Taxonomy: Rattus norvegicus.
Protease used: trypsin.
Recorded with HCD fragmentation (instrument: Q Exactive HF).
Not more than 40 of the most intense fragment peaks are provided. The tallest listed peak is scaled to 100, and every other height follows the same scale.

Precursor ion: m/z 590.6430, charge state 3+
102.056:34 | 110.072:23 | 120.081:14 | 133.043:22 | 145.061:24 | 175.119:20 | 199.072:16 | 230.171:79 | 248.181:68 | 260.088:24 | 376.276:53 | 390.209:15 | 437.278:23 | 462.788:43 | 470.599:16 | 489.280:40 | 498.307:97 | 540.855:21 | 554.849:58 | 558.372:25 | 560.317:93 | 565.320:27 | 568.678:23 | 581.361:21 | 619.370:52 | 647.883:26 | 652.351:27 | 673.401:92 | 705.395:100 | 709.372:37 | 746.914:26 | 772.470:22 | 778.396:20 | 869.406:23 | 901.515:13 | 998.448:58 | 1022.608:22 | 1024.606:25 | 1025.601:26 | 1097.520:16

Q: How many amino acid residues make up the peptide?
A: The peptide is 14 residues long.

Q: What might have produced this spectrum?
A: [TMT6plex]-YTASGC[Carbamidomethyl]EVIAVNTR, 0.99

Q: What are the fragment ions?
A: 102.056 -> Imm-E, 133.043 -> Imm-C(cam), 175.119 -> y1, 230.171 -> whole tag, 390.209 -> y3, 489.280 -> y4, 560.317 -> y5, 565.320 -> b3, 652.351 -> b4, 673.401 -> y6, 709.372 -> b5, 772.470 -> y7, 869.406 -> b6, 901.515 -> y8, 998.448 -> b7, 1097.520 -> b8

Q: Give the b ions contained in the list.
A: b3, b4, b5, b6, b7 and b8.